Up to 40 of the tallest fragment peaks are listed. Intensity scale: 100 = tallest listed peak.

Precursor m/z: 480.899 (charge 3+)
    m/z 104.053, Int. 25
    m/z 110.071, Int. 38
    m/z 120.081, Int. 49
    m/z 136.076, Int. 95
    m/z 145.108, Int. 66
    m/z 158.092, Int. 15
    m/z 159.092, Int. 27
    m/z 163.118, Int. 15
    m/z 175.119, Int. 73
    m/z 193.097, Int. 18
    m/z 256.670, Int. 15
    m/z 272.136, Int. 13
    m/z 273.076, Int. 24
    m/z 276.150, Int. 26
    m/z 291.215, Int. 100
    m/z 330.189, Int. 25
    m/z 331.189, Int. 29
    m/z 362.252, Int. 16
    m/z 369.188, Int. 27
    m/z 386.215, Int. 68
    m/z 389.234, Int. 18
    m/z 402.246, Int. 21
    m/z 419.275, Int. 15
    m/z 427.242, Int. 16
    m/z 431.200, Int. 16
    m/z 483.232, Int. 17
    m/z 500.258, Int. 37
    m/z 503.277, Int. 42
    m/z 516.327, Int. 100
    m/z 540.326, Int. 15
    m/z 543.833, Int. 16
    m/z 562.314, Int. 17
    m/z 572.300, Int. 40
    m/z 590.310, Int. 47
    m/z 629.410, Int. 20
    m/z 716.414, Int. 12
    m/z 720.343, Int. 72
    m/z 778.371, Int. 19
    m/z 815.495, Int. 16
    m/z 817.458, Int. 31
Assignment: [iTRAQ4plex]-MLNSMGYNPNR (prob. 0.99)
Mods: an iTRAQ 4-plex tag on the N-terminus; Formula: C57[13C]3H97N18[15N]O18S2; Matched intensity: 53%; Bonds covered: 9 of 10; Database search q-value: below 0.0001
Marked peaks:
- 104.053: immonium M
- 136.076: immonium Y
- 145.108: cleaved tag
- 158.092: y1-NH3
- 175.119: y1
- 272.136: y2-NH3
- 276.150: b1
- 369.188: y3-NH3
- 386.215: y3
- 389.234: b2
- 483.232: y4-NH3
- 500.258: y4
- 503.277: b3
- 562.314: a4
- 572.300: b4-H2O
- 590.310: b4
- 720.343: y6
- 778.371: b6

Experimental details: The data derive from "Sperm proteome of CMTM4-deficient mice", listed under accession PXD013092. Species of origin: Mus musculus. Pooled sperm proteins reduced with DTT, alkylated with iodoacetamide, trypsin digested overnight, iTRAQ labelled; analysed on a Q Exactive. Sample details: material: sperm; itraq mix: Cmtm4 knockout and wild type. Proteins were proteolysed with trypsin. Acquisition instrument: Q Exactive.